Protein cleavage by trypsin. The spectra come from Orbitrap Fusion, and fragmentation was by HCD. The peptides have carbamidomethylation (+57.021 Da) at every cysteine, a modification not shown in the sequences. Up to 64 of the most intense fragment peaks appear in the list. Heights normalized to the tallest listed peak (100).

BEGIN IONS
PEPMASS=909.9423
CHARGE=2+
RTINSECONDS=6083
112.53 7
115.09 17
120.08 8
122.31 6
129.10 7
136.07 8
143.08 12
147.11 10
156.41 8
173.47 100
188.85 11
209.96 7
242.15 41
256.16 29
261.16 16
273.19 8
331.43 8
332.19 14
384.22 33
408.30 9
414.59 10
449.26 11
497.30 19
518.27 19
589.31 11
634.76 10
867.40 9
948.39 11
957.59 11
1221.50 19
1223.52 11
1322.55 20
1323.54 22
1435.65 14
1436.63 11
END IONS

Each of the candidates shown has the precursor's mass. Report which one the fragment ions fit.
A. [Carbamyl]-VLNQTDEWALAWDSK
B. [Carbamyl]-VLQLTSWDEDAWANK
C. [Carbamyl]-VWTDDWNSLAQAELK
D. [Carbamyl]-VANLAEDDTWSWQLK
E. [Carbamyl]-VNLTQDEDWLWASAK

Option B. b and y ions matched to peaks: 3 for A, 13 for B, 2 for C, 2 for D and 2 for E.

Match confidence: strong
Explained peaks: 115.09 [a1], 129.10 [y1-H2O], 143.08 [b1], 147.11 [y1], 242.15 [internal LQ], 256.16 [b2], 261.16 [y2], 332.19 [y3], 384.22 [b3], 497.30 [b4], 518.27 [y4], 589.31 [y5], 948.39 [y8], 1221.50 [y10], 1322.55 [y11], 1323.54 [y11 13C], 1435.65 [y12]